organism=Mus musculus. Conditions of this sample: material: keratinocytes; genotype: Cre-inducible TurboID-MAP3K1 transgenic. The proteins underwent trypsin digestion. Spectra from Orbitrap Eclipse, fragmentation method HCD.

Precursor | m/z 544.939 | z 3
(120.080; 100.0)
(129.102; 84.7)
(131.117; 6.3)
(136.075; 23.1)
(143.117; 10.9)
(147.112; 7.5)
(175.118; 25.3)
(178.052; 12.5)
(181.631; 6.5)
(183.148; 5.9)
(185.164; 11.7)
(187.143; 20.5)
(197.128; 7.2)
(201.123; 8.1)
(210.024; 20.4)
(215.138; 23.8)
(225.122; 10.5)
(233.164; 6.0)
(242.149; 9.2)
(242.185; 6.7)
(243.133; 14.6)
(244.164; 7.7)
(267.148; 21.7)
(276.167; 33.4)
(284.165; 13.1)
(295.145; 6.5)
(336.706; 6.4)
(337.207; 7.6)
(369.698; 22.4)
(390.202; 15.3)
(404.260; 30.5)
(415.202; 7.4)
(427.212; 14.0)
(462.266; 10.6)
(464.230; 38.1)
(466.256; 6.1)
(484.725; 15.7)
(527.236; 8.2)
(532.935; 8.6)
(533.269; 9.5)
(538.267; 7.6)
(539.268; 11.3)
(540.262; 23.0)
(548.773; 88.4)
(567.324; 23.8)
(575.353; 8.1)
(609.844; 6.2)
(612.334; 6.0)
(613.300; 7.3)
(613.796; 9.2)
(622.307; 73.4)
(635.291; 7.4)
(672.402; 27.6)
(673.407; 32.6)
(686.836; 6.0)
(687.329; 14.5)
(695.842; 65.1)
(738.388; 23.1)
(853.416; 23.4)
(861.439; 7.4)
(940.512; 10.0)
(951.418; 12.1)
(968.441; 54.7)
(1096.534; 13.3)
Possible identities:
1) (+27.99)-TIFFKDDGNYKTR | likely, 80%
2) T(+27.99)IFFKDDGNYKTR | long shot, 10%
Precursor neutral mass: 1631.795 Da
Explained peaks (top candidate):
(120.080; 100.0) immonium F
(129.102; 84.7) none
(131.117; 6.3) none
(136.075; 23.1) immonium Y
(143.117; 10.9) none
(147.112; 7.5) none
(175.118; 25.3) y1
(178.052; 12.5) none
(181.631; 6.5) none
(183.148; 5.9) none
(185.164; 11.7) none
(187.143; 20.5) none
(197.128; 7.2) none
(201.123; 8.1) none
(210.024; 20.4) none
(215.138; 23.8) a2
(225.122; 10.5) b2-H2O
(233.164; 6.0) none
(242.149; 9.2) none
(242.185; 6.7) none
(243.133; 14.6) b2
(244.164; 7.7) none
(267.148; 21.7) internal-FF-CO
(276.167; 33.4) y2
(284.165; 13.1) y4++
(295.145; 6.5) internal-FF
(336.706; 6.4) none
(337.207; 7.6) none
(369.698; 22.4) y6++
(390.202; 15.3) b3
(404.260; 30.5) y3
(415.202; 7.4) none
(427.212; 14.0) y7++
(462.266; 10.6) none
(464.230; 38.1) y11+++
(466.256; 6.1) none
(484.725; 15.7) y8++
(527.236; 8.2) none
(532.935; 8.6) none
(533.269; 9.5) none
(538.267; 7.6) internal-FFKD
(539.268; 11.3) precursor-NH3+++
(540.262; 23.0) y9-NH3++
(548.773; 88.4) y9++
(567.324; 23.8) y4
(575.353; 8.1) none
(609.844; 6.2) none
(612.334; 6.0) none
(613.300; 7.3) y10-H2O++
(613.796; 9.2) y10-NH3++
(622.307; 73.4) y10++
(635.291; 7.4) none
(672.402; 27.6) none
(673.407; 32.6) none
(686.836; 6.0) y11-H2O++
(687.329; 14.5) y11-NH3++
(695.842; 65.1) y11++
(738.388; 23.1) y6
(853.416; 23.4) y7
(861.439; 7.4) none
(940.512; 10.0) none
(951.418; 12.1) y8-NH3
(968.441; 54.7) y8
(1096.534; 13.3) y9